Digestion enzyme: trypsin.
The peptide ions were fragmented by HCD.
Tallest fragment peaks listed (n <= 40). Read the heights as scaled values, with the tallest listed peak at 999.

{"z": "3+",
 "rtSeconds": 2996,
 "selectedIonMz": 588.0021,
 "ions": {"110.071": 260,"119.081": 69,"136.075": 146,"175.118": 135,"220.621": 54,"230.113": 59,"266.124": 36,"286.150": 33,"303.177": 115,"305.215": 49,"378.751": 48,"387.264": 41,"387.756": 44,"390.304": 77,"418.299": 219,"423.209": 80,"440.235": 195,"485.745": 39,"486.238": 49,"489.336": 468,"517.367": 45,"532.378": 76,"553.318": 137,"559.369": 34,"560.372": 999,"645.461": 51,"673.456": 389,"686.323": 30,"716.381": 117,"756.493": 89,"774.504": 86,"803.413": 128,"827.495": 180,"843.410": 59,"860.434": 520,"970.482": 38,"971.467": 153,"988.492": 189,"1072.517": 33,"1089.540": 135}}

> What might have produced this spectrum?
[+304.2071]-LAALTQGSYLHQR
P(correct): 0.99
Also possible: none

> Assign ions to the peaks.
{"imm H": 110.071, "imm Y": 136.075, "y1": 175.118, "y3²⁺": 220.621, "int. TQ": 230.113, "int. HQ": 266.124, "y2-NH3": 286.150, "y2": 303.177, "cleaved tag": 305.215, "a1": 390.304, "b1": 418.299, "y3-NH3": 423.209, "y3": 440.235, "y8-H2O²⁺": 485.745, "y8-NH3²⁺": 486.238, "b2": 489.336, "a3": 532.378, "y4": 553.318, "b3": 560.372, "a4": 645.461, "b4": 673.456, "y5": 716.381, "b5-H2O": 756.493, "b5": 774.504, "y6": 803.413, "y7-NH3": 843.410, "y7": 860.434, "y8-H2O": 970.482, "y8-NH3": 971.467, "y8": 988.492, "y9-NH3": 1072.517, "y9": 1089.540}

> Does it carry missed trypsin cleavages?
Zero missed sites.